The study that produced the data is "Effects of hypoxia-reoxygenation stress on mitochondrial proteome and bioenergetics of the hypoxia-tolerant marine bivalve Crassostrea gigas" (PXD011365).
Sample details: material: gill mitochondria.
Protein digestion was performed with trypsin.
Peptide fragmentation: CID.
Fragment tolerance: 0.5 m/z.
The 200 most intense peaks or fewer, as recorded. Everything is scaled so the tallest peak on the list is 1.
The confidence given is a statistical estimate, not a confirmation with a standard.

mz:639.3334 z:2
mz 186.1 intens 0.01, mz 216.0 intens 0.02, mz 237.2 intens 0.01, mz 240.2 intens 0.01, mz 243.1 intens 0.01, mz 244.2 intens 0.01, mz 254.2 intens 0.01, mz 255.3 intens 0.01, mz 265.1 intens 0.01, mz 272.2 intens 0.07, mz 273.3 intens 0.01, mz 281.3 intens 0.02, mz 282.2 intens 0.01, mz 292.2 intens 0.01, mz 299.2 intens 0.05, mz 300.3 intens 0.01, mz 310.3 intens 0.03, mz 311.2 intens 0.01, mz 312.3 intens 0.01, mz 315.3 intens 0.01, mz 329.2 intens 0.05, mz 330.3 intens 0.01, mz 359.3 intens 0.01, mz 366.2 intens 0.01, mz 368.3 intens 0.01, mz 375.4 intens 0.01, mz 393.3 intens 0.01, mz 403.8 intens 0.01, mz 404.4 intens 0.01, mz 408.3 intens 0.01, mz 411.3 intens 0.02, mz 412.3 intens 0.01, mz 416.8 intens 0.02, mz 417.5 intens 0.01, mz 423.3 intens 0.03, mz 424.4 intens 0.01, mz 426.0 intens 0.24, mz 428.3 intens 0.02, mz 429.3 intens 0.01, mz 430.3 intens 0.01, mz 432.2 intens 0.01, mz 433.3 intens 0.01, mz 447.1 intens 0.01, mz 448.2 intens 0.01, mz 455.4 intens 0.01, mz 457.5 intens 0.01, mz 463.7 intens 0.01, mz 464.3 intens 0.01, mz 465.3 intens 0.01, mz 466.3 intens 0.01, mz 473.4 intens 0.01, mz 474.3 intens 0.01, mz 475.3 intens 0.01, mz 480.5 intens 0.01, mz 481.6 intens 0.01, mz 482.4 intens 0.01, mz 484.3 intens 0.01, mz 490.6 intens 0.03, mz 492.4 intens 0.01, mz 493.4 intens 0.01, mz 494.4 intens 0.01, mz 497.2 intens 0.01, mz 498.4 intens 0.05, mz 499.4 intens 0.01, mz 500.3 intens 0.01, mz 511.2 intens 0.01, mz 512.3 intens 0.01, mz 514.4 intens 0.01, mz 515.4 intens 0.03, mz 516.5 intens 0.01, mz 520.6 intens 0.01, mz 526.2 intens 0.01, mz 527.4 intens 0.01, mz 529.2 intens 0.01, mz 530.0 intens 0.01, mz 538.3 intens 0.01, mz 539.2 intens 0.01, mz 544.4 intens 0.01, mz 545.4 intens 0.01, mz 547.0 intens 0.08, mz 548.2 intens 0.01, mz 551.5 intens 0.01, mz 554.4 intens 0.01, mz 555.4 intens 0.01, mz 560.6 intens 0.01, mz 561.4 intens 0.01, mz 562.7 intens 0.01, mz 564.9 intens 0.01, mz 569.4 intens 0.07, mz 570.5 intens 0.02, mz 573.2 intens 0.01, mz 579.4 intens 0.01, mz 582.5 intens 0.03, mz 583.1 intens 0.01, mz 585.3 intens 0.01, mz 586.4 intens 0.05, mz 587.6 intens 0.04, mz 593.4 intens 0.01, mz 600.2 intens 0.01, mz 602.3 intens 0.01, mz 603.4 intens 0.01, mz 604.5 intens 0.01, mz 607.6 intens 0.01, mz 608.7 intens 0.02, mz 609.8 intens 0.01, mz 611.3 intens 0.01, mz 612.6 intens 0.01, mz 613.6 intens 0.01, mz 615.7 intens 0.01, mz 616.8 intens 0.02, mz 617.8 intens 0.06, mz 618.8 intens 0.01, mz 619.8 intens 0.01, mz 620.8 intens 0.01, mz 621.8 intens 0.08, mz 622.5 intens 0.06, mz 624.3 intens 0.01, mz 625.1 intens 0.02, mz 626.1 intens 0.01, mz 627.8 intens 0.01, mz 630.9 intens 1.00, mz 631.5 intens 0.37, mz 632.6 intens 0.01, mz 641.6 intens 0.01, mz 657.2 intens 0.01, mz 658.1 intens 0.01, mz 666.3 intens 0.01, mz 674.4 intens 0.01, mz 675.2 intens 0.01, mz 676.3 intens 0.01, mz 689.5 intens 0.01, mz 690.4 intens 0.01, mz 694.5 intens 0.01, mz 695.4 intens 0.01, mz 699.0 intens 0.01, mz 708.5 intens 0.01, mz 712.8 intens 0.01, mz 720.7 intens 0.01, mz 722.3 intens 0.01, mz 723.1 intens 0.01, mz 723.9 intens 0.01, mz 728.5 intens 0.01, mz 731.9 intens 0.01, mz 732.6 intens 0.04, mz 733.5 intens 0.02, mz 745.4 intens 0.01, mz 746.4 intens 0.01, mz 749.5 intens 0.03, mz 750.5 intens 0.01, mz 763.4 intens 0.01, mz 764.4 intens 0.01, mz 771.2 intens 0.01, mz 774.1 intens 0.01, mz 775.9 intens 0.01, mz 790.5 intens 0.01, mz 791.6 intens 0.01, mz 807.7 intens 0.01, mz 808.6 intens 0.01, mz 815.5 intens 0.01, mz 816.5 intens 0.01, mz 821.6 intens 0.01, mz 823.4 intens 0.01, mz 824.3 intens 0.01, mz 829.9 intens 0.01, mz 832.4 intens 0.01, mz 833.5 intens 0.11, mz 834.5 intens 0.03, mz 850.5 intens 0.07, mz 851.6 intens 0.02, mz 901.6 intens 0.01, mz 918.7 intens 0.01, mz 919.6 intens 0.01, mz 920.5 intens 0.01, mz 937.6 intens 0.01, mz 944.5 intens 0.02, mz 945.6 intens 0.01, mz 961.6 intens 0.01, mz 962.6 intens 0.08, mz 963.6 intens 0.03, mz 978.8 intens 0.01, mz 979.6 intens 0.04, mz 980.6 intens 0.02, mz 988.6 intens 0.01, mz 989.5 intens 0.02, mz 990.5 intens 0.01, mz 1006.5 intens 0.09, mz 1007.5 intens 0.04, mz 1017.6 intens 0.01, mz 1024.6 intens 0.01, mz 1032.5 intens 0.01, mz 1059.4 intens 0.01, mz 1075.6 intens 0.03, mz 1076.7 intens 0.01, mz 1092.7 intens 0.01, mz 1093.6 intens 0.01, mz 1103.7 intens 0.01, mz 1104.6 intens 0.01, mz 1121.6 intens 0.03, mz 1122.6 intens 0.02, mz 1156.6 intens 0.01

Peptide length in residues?
Residues: 11.

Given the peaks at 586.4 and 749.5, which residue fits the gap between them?
The difference is 163.1, which corresponds to tyrosine (Y), residue mass 163.1.

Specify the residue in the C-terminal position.
Arginine, written R.

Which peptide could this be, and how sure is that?
NALETYASRPR [0.99]

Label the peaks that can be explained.
272.2	y2
515.4	y4
586.4	y5
749.5	y6
426.0	y7++
979.6	y8
547.0	y9++
582.5	y10++
299.2	b3
1006.5	b9
498.4	y4-NH3
569.4	y5-NH3
962.6	y8-NH3
989.5	b9-NH3
833.5	y7-NH3 or b8-NH3
499.4	y4-NH3 M+1
516.5	y4 M+1
570.5	y5-NH3 M+1
750.5	y6 M+1
963.6	y8-NH3 M+1
980.6	y8 M+1
990.5	b9-NH3 M+1
1007.5	b9 M+1

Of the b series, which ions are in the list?
b3 and b9.

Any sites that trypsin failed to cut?
Count: 0.